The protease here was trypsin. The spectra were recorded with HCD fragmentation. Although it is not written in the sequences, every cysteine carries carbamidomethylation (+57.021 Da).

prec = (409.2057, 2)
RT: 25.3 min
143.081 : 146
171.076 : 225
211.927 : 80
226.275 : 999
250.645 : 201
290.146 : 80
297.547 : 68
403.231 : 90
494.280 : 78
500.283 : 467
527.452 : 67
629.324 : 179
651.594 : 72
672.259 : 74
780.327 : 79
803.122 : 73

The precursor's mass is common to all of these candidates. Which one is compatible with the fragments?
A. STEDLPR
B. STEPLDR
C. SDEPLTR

Option B, STEPLDR.

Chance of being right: 99%
Labelled peaks: 171.076 = b2-H2O+, 250.645 = y4++, 290.146 = y2+, 403.231 = y3+, 500.283 = y4+, 629.324 = y5+